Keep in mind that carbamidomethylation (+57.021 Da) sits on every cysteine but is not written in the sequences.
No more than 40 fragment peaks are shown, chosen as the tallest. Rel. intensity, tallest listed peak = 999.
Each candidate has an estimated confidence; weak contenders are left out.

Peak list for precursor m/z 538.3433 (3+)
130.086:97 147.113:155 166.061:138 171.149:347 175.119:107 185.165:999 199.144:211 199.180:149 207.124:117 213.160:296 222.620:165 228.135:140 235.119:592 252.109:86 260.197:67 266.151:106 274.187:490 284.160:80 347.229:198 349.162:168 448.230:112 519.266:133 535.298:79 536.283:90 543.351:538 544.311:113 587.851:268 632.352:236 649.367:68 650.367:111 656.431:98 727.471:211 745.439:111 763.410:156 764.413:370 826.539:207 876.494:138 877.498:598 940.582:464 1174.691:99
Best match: LVILPHNVALPVSLK
Probability correct: 0.99
Modified residues: none; Calculated mass: 1612.0076 Da; Error: +0.3 ppm; Explained intensity: 60%; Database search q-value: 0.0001; Taxon: Cajanus cajan; Measured neutral mass: 1612.008 Da; Residues whose order the peaks leave open: L1-V2, P5-H6, P11-V12
Fragment ions:
130.086 97 y1-NH3
147.113 155 y1
166.061 138 ?
171.149 347 ?
175.119 107 ?
185.165 999 a2
199.144 211 ?
199.180 149 ?
207.124 117 int(PH-CO)
213.160 296 b2
222.620 165 ?
228.135 140 ?
235.119 592 int(PH)
252.109 86 int(HN)
260.197 67 y2
266.151 106 int(PVS-H2O)
274.187 490 ?
284.160 80 int(PVS)
347.229 198 y3
349.162 168 int(PHN)
448.230 112 int(PHNV)
519.266 133 int(PHNVA)
535.298 79 ?
536.283 90 ?
543.351 538 y5
544.311 113 ?
587.851 268 y11^2
632.352 236 int(PHNVAL)
649.367 68 ?
650.367 111 ?
656.431 98 y6
727.471 211 y7
745.439 111 ?
763.410 156 ?
764.413 370 ?
826.539 207 y8
876.494 138 ?
877.498 598 ?
940.582 464 y9
1174.691 99 y11
Likely also present: VVINIFDVR [z=2] - y1 = 175.12 | b2 = 199.14 | y2 = 274.19 | y4 = 536.28 | y5 = 649.37 | y6 = 763.41 | y7 = 876.49

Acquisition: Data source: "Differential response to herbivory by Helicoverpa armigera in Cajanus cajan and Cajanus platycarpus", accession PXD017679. The material is from Cajanus cajan. The sample: material: leaf. The peptides result from digestion with trypsin. Instrument = Q Exactive HF.